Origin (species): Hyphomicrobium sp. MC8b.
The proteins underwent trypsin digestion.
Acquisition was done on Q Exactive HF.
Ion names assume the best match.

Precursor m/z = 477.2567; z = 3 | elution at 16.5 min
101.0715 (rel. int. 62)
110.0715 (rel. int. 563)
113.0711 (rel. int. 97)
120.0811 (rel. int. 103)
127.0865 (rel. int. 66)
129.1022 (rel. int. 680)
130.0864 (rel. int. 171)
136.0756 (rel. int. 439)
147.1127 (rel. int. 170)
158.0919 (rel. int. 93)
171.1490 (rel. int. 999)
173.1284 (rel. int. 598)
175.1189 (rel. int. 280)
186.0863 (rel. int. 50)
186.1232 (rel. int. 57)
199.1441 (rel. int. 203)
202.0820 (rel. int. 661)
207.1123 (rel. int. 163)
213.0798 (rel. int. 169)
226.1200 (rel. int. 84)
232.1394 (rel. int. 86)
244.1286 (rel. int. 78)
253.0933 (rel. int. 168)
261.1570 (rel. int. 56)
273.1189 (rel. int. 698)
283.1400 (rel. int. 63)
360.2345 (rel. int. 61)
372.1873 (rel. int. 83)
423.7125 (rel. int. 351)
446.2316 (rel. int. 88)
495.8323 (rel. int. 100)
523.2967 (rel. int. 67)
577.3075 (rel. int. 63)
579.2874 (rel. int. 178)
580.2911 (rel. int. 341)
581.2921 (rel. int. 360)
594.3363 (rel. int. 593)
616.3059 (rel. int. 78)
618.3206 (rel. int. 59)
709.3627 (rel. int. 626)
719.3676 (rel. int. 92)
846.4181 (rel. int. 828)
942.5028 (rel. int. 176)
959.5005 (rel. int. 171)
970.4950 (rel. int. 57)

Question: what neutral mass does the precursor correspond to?
Take the m/z, subtract 1.00728, multiply what remains by 3, and you get 1428.748 Da.

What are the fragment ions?
110.0715 (immonium H), 136.0756 (immonium Y), 158.0919 (y1-NH3), 171.1490 (a2), 175.1189 (y1), 186.0863 (int(NA)), 186.1232 (int(KG)), 199.1441 (b2), 202.0820 (int(SN)), 232.1394 (y2), 253.0933 (int(HD)), 273.1189 (int(SNA)), 360.2345 (y3), 372.1873 (int(VSNA)), 423.7125 (y7 2+), 523.2967 (y4), 577.3075 (y5-NH3), 594.3363 (y5), 616.3059 (y11 2+), 709.3627 (y6), 846.4181 (y7), 959.5005 (y8)

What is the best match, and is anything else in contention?
1. VVSNAIHDAYKGR (very high)

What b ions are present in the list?
b2.

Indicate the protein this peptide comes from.
Glutamate synthase [NADPH] large chain (SAMN04488557_0569, A0A1I7MWJ5, Hyphomicrobium facile), residues 188 to 200 (shared; other genes: 1).

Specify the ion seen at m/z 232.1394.
m/z 232.1394 is y2: the last 2 residues (GR), charge 1+.